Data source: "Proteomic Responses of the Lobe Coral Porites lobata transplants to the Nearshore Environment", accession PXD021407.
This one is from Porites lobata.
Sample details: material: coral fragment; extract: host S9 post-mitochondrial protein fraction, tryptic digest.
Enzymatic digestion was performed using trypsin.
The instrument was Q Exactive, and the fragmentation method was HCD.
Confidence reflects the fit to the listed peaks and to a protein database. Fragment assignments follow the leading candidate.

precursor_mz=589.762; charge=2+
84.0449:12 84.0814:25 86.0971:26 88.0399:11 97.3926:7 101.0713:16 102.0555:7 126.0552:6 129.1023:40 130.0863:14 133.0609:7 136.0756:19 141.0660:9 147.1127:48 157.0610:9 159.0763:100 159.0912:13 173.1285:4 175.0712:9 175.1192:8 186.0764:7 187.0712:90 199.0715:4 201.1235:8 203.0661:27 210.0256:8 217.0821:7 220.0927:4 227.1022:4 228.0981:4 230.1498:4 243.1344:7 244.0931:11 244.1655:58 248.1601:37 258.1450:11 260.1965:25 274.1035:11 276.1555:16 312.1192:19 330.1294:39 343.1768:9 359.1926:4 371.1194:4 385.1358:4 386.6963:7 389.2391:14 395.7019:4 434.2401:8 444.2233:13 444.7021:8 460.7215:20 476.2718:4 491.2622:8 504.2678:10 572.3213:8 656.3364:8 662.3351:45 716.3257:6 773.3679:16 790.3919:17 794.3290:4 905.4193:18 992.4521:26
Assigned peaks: 147.1127 = y1+ +K, 276.1555 = y2+ +E, 389.2391 = y3+ +L, 504.2678 = y4+ +D, 662.3351 = y6+ +AS, 790.3919 = y7+ +Q, 395.7019 = y7++, 905.4193 = y8+ +D, 992.4521 = y9+ +S, 187.0712 = b2+ +DA, 274.1035 = b3+ +S, 129.1023 = y1-H2O+, 130.0863 = y1-NH3+, 258.1450 = y2-H2O+, 773.3679 = y7-NH3+, 386.6963 = y7-H2O++, 444.7021 = y8-NH3++, 371.1194 = b4-H2O+, 88.0399 = a1+, 159.0763 = a2+, 175.0712 = int(SD-CO), 203.0661 = int(SD), 243.1344 = int(LE), 244.0931 = int(DQ), 84.0449 = immonium E-H2O, 84.0814 = immonium K-NH3, 86.0971 = immonium L/I, 101.0713 = immonium Q, 102.0555 = immonium E
Proposed peptide: DASDQASDLEK
Estimated confidence: confident, 99%
Alternatives: -
Modified residues: none | Chemical formula: C46H75N13O23 | Calculated mass: 1177.5099 Da | Share of listed intensity explained: 62% | Backbone bonds with an ion: 8 of 10 | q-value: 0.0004 | Neutral mass: 1177.509 Da | Stretches of unproven order: D1-A2, A6-S7